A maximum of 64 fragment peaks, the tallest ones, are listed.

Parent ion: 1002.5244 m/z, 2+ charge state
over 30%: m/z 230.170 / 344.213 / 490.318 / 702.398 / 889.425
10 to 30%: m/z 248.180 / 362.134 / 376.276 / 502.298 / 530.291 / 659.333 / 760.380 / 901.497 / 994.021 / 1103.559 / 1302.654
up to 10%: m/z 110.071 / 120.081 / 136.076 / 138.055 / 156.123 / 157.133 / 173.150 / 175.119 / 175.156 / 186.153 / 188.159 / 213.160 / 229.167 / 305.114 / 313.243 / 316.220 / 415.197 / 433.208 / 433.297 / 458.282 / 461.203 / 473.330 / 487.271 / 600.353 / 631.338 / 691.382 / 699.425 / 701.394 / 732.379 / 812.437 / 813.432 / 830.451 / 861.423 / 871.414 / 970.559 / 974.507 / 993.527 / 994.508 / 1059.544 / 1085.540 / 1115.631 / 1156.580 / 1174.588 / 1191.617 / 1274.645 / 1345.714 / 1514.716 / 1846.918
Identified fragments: 376.28 is y1, 433.30 is y2, 490.32 is y3, 702.40 is y5, 830.45 is y6, 901.50 is y7, 1115.63 is y9, 1345.71 is y11, 344.21 is b1, 530.29 is b2, 659.33 is b3, 760.38 is b4, 889.43 is b5, 1103.56 is b7, 1174.59 is b8, 1302.65 is b9, 1514.72 is b11, 812.44 is y6-18, 813.43 is y6-17, 871.41 is b5-18, 1085.54 is b7-18, 1156.58 is b8-18, 316.22 is a1, 502.30 is a2, 631.34 is a3, 993.53 is precursor-18(2+), 994.02 is precursor-17(2+), 230.17 is tag ion
Potential peptides:
#1 [+229.1629]-NWETEITAQPDGGK[+229.1629] (firm, 99%)
Calculated mass: 2003.0366 Da; Precursor error: -1.2 ppm; Precursor neutral mass: 2003.034 Da

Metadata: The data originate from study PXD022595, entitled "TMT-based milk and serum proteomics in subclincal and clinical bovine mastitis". This sample is of Bos taurus origin. Conditions of this sample: material: serum. Digestion protease: trypsin. For these measurements the instrument was Q Exactive.